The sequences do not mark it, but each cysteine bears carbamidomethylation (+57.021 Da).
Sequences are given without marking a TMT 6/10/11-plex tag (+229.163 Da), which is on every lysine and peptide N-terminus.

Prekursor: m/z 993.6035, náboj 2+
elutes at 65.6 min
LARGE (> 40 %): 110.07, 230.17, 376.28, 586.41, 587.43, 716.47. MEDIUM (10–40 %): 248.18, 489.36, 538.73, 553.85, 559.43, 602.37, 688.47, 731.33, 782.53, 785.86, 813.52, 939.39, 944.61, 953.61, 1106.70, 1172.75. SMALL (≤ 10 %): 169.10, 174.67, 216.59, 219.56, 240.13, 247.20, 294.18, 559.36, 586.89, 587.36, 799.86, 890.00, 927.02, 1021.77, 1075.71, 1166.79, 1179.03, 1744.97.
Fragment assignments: 230.17 cleaved tag, 586.41 y3, 716.47 b2, 587.43 b1, 376.28 y1, 688.47 a2, 1106.70 b6-H3PO4, 782.53 y5, 944.61 precursor-H3PO4++, 559.43 a1, 553.85 b6-H3PO4++, 602.37 b7-H3PO4++, 813.52 b3, 1172.75 y9-H3PO4, 489.36 y2, 586.89 y9-H3PO4++, 294.18 internal PVP, 1075.71 y8-H3PO4
Call: KEPPLT(+79.97)PVPLK, probability 99%
PTMs: phosphorylation on T6
Molecular formula: C82[13C]12H160N16[15N]3O24P
Monoisotopic mass: 1985.1935 Da
Precursor error: -0.5 ppm
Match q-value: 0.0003
Protein match: DNA polymerase alpha catalytic subunit (POLA1, P09884)
Residues: 214-224
Species: Homo sapiens
Order not fixed by the main ion series: P4-T6, P7-V8

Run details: The sample derives from Homo sapiens. The proteins had been digested by trypsin. Spectra were acquired on Q Exactive.